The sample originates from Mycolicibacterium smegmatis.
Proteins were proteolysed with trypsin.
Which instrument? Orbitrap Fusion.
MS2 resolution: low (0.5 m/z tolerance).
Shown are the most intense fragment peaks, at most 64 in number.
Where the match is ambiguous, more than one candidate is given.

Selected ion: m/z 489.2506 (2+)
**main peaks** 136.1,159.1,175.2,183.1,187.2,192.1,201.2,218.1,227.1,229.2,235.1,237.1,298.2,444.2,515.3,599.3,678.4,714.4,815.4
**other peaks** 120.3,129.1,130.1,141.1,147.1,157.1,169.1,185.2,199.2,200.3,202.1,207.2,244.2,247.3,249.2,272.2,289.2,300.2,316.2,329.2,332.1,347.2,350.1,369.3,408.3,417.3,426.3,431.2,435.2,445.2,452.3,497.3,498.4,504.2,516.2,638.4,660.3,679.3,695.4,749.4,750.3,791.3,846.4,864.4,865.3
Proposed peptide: LDSFAPEAK
How sure: 0.60
Other contenders: DALYAPEAK [0.30]
Neutral mass: 976.487 Da
Fragment ions (best match): 129.1 -> y1-H2O, 147.1 -> y1, 201.2 -> a2 or y2-NH3, 218.1 -> y2, 229.2 -> b2, 249.2 -> y5-H2O 2+, 298.2 -> b3-H2O, 316.2 -> b3, 329.2 -> y3-H2O, 347.2 -> y3, 426.3 -> y4-H2O, 435.2 -> a4, 444.2 -> y4, 497.3 -> y5-H2O, 515.3 -> y5, 749.4 -> y7, 750.3 -> y7 13C, 846.4 -> y8-H2O, 864.4 -> y8